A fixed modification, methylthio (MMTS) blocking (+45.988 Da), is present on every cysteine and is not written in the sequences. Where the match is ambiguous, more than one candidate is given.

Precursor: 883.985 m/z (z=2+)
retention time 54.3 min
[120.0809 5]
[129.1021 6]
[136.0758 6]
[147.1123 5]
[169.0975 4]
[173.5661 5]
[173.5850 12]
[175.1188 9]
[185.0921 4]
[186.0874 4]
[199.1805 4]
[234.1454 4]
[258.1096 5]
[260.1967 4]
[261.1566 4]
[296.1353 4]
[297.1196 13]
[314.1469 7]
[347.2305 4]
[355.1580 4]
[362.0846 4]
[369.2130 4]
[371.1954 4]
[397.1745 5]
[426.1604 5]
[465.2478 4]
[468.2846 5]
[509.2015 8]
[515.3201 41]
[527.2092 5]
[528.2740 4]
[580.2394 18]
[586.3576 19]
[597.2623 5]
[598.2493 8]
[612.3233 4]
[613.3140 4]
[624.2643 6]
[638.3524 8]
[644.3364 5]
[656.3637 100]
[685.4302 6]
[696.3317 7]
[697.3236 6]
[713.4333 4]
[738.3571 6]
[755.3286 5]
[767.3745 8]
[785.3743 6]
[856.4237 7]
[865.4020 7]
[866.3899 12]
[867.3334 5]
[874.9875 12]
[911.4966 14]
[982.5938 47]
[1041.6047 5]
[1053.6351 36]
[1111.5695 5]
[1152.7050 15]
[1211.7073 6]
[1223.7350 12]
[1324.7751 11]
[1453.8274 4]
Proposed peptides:
  QGQETAVAPSLVAPALSK | 99%
Modifications: none | From protein: Microtubule-associated protein RP/EB family member 1 (Mapre1, Q61166) | Position in protein: 131-148 | Organism: Mus musculus | Order not fixed by the main ion series: Q1-G2, P9-L11, P14-A15
Interpreted peaks: 129.10 y1-H2O; 147.11 y1; 169.10 int(AP); 185.09 int(PS); 186.09 b2; 234.15 y2; 258.11 int(QE); 296.14 b3-H2O; 297.12 b3-NH3; 314.15 b3; 347.23 y3; 369.21 int(APSL); 426.16 b4-NH3; 468.28 int(PSLVA); 515.32 y5; 527.21 b5-NH3; 586.36 y6; 597.26 b6-H2O; 598.25 b6-NH3; 685.43 y7; 696.33 b7-H2O; 697.32 b7-NH3; 767.37 b8-H2O; 785.37 b8; 865.40 b9-NH3; 874.99 parent-H2O^2; 982.59 y10; 1053.64 y11; 1152.71 y12; 1223.74 y13; 1324.78 y14; 1453.83 y15

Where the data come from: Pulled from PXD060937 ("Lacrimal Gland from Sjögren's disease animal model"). Taxonomy: Mus musculus. Sample conditions: material: lacrimal gland; strain: NOR/LtJ (NOD-derived); health: Sjögren's disease model (dry eye); time: 38 weeks of age; extract: urea lysate, S-Trap tryptic digest. Proteins were cut into peptides with trypsin. The instrument in this experiment was Orbitrap Fusion ETD; ions were fragmented by HCD.